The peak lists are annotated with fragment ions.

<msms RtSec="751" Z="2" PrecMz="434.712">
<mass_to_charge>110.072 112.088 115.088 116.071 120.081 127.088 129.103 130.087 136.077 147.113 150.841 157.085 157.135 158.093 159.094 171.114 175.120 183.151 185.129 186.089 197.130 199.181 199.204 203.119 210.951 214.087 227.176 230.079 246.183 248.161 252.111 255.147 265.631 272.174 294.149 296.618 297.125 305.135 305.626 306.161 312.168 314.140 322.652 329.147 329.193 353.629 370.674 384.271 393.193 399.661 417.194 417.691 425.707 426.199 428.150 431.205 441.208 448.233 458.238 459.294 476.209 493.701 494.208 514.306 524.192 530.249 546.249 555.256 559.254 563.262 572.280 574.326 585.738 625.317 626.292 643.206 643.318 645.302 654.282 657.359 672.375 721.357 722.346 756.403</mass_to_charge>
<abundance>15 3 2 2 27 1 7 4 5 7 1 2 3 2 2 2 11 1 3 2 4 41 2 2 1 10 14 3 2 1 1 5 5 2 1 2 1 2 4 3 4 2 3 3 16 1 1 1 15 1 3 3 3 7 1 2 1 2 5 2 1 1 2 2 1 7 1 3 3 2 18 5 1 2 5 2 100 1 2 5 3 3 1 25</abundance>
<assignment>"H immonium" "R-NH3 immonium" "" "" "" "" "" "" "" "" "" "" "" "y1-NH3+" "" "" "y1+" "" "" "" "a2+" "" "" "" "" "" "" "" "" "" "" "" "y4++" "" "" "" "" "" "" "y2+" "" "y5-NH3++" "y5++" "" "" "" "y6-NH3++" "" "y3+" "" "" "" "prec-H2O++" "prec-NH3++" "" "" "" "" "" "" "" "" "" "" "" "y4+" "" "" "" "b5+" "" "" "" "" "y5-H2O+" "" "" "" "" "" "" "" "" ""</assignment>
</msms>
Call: (-17.03)-QLNHSMR (prob. 98%)
Modified residues: cyclisation to pyroglutamate on the N-terminus; Molecular formula: C35H57N13O11S; Intensity explained: 18%; Backbone bonds with an ion: 5 of 6; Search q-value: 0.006; Taxon: Saccharomyces cerevisiae; Measured neutral mass: 867.409 Da; Residues the ladder does not order: Q1-L2
Probably co-isolated: LLANEGPR (2+, m/z 435.25): 227.18: b2+ | 272.17: y2+ | 329.19: y3+ | 458.24: y4+ | 572.28: y5+ | 643.32: y6+ | 756.40: y7+

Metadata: This one is from Saccharomyces cerevisiae. Sample conditions: material: mitochondria; genotype: fmp40 deletion; method: Orbitrap Exploris 480, DDA positive mode. The digest was prepared with trypsin. Which fragmentation method? HCD.